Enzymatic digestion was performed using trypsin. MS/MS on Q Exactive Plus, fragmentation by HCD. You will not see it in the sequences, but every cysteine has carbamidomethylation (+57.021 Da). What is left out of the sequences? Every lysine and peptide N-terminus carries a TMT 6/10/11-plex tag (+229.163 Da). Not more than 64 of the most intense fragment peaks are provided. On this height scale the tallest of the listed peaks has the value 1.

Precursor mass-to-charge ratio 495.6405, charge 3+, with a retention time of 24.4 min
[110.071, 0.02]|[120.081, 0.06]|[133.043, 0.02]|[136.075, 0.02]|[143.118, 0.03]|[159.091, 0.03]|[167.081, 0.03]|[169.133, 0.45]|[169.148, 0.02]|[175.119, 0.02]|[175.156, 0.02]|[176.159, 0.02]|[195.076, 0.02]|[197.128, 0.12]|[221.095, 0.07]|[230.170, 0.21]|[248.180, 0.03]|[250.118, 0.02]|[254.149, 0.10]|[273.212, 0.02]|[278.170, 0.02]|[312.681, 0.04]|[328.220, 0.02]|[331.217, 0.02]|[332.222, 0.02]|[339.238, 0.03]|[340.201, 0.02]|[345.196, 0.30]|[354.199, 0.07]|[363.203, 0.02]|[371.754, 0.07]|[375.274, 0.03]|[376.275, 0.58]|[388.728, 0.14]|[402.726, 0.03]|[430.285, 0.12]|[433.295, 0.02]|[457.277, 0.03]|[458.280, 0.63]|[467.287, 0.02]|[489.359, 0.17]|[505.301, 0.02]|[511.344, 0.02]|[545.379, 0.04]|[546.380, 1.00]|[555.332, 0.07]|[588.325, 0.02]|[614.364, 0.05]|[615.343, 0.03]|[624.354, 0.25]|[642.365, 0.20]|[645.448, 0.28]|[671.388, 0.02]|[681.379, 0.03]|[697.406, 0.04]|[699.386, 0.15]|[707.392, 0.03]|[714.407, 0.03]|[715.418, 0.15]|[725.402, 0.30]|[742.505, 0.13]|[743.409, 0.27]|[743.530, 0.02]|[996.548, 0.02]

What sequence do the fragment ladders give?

Precursor: m/z 495.6405; charge: 3+; neutral mass: 1483.900 Da.

Here is the y series, read from the C-terminus and starting from water plus a proton (19.018):
y1 376.275: +357.257 = K(+229.16)
y2 489.359: +113.084 = L/I
y3 546.380: +57.021 = G
y4 645.448: +99.068 = V
y5 742.505: +97.057 = P
From the final y ion to the whole peptide (MH+): 742.40 = a gap that this step does not resolve

b ladder (N-terminus first), start = proton (1.007):
b1 345.196: +344.189 = D with the terminal +229.16
b2 458.280: +113.084 = L/I
b3 555.332: +97.052 = P
b4 642.365: +87.033 = S
b5 743.409: +101.044 = T
b 996.548: +253.139 = possibly P + R
From the last b ion up to MH+ less water: 470.35 = possibly K(+229.16) + L/I

Answer: the peptide is DLPSTPVGIK, with calculated mass 1483.902 Da. These steps cannot tell L from I.

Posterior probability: 99%
Explained peaks: 546.380 (y3) | 458.280 (b2) | 376.275 (y1) | 169.133 (internal-PV-CO) | 345.196 (b1) | 725.402 (b5-H2O) | 645.448 (y4) | 743.409 (b5) | 624.354 (b4-H2O) | 230.170 (intact tag) | 642.365 (b4) | 489.359 (y2) | 715.418 (a5) | 742.505 (y5) | 430.285 (a2) | 197.128 (internal-PV) | 254.149 (internal-PVG) | 371.754 (y5 2+) | 555.332 (b3) | 457.277 (y7-NH3 2+) | 996.548 (b8)